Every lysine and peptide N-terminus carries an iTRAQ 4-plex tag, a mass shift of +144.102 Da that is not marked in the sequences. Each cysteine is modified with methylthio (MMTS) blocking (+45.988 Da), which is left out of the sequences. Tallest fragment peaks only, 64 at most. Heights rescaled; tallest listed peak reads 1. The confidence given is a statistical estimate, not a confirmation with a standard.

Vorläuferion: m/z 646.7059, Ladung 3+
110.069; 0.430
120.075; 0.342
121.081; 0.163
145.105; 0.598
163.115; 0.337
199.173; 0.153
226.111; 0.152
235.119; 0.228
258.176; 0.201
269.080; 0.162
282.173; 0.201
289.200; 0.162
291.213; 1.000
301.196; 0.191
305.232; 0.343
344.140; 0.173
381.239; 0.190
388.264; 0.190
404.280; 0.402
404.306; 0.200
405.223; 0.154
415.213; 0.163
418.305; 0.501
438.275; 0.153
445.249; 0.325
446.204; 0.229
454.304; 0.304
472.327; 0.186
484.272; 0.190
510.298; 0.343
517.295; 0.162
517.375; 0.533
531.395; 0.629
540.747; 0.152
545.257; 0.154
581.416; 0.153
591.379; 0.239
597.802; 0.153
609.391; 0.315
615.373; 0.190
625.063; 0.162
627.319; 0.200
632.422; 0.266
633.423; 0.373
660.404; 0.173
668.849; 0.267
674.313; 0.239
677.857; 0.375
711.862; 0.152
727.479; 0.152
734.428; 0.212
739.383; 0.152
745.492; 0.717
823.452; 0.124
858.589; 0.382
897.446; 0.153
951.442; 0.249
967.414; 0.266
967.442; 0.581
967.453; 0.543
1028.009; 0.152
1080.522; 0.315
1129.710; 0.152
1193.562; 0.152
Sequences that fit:
  HVENNNDLLLDLIK | near certain
Modified residues: only the fixed ones | Molecular formula: C80[13C]6H144N22[15N]2O26 | Error: +6.9 ppm | Explained intensity: 29% | Precursor neutral mass: 1937.096 Da | Order taken from the database: E3-D7
Fragment ions: y1 = 291.21, y5 = 745.49, b7 = 967.44, y3 = 517.38, H immonium = 110.07, y6 = 858.59, b8 = 1080.52, y4 = 632.42, b1 = 282.17, y2 = 404.31, b2 = 381.24, y4-NH3 = 615.37, y5-H2O = 727.48

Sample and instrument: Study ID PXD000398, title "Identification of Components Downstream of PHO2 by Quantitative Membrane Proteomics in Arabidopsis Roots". Species sampled: Arabidopsis thaliana. Recorded for this sample: material: root; fraction: SCX fraction 48. The protease here was trypsin. These spectra were measured on TripleTOF 5600.